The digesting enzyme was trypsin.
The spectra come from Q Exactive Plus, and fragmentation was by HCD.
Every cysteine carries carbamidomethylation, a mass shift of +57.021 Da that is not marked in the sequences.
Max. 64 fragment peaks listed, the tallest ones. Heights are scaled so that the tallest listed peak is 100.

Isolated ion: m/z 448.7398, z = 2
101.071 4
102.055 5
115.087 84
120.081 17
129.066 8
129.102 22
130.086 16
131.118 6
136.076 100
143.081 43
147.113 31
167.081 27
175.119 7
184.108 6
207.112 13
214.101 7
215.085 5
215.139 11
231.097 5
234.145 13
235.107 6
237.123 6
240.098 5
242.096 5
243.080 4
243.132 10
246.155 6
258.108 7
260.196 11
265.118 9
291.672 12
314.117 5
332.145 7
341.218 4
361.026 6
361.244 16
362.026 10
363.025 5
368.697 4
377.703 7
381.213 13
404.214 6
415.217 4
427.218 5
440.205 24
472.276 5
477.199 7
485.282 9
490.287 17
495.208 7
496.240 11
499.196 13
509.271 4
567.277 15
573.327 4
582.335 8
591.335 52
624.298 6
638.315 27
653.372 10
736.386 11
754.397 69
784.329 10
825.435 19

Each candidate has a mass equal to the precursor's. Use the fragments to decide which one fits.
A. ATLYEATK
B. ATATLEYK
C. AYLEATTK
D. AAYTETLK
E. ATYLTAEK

Option D: AAYTETLK.

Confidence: 0.99
Assigned peaks: 136.076 [immonium Y], 115.087 [a2], 754.397 [y6], 591.335 [y5], 143.081 [b2], 147.113 [y1], 129.102 [y1-H2O], 825.435 [y7], 490.287 [y4], 361.244 [y3], 130.086 [y1-NH3], 207.112 [int. AY-CO], 260.196 [y2], 736.386 [y6-H2O], 215.139 [int. TL], 265.118 [int. YT], 332.145 [int. TET], 377.703 [y6++], 495.208 [int. YTET], 237.123 [int. YT-CO], 235.107 [int. AY], 404.214 [y7-H2O++], 472.276 [y4-H2O], 231.097 [int. TE], 102.055 [immonium E], 573.327 [y5-H2O], 368.697 [y6-H2O++]
Likely also present: QMAADFSK/2 at m/z 449.21, with 234.145 [y2], 381.213 [y3], 496.240 [y4], 567.277 [y5], 638.315 [y6]